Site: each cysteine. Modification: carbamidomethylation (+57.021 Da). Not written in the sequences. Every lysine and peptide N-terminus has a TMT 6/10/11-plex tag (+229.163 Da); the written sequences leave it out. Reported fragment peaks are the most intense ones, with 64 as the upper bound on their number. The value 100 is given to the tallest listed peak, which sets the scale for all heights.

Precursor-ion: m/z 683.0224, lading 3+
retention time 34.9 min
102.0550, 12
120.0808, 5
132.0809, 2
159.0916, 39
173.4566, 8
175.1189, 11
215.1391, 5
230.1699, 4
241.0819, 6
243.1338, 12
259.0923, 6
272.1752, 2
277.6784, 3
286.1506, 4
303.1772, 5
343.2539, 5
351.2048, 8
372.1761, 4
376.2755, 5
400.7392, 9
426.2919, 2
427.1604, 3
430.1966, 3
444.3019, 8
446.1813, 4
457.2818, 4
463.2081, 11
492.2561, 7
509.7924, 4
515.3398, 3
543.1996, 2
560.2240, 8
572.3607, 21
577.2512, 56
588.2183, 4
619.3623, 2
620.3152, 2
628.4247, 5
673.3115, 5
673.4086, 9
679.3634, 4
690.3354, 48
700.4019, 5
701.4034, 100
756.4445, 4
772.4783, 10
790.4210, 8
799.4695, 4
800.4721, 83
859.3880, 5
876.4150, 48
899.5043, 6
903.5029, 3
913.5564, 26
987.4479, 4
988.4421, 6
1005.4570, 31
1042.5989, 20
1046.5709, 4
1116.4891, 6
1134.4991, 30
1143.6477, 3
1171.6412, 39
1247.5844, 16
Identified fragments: 175.12: y1+, 303.18: y2+, 463.21: y3+, 577.25: y4+, 690.34: y5+, 876.42: y6+, 1005.46: y7+, 1134.50: y8+, 1247.58: y9+, 343.25: b1+, 444.30: b2+, 572.36: b3+, 701.40: b4+, 800.47: b5+, 913.56: b6+, 1042.60: b7+, 1171.64: b8+, 286.15: y2-NH3+, 446.18: y3-NH3+, 560.22: y4-NH3+, 673.31: y5-NH3+, 859.39: y6-NH3+, 430.20: y6-NH3++, 987.45: y7-H2O+, 1116.49: y8-H2O+, 426.29: b2-H2O+, 673.41: a4+, 772.48: a5+, 1143.65: a8+, 215.14: int(LE-CO), 241.08: int(EE-H2O), 243.13: int(LE), 259.09: int(EE), 372.18: int(LEE), 102.06: imm. E, 159.09: imm. W, 230.17: tag ion
Proposed peptide: LTQEVLEEWLNCQR
Reliability: 99%
Close rivals: nothing close
PTMs: only the fixed ones | Monoisotopic mass: 2046.0407 Da | Bonds covered: 13 of 13 | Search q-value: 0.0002 | Neutral mass: 2046.045 Da

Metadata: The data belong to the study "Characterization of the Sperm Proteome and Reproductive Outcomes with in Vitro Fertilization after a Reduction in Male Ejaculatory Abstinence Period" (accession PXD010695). Sample origin: Homo sapiens. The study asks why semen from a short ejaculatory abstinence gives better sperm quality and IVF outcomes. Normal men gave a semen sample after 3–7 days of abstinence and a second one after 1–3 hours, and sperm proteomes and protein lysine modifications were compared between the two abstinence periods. Sample details: material: sperm from semen; clinical group: normal. Proteins were proteolysed with trypsin. Mass spectrometer: Orbitrap Fusion. Fragmentation method: HCD.